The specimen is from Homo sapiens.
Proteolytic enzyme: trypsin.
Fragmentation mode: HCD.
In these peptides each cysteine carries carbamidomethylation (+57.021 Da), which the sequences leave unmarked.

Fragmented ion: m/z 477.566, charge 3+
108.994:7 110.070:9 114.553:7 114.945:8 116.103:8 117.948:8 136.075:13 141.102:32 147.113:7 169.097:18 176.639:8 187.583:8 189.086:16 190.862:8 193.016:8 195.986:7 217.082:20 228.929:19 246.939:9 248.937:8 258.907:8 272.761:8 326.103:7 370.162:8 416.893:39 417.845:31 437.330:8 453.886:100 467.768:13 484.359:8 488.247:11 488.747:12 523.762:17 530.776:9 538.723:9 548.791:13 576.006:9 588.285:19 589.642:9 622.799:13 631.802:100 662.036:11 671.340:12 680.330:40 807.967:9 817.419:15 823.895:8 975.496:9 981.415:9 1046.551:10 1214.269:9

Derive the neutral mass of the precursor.
The value is 1429.676 Da, the product of (m/z − 1.00728) and 3.

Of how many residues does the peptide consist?
A total of 13 residues.

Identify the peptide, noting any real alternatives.
APSEASAQEQREK
Assignment confidence: 99%
Lower-ranked matches: none

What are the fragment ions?
y12^3+ = 453.886, y11^2+ = 631.802, y12^2+ = 680.330, a2 = 141.102, y10^2+ = 588.285, b2 = 169.097, y9^2+ = 523.762, y6 = 817.419, y11-H2O^2+ = 622.799, y5-H2O = 671.340, y8^2+ 13C = 488.747, y8^2+ = 488.247, y8 = 975.496, b10-H2O = 981.415, y1 = 147.113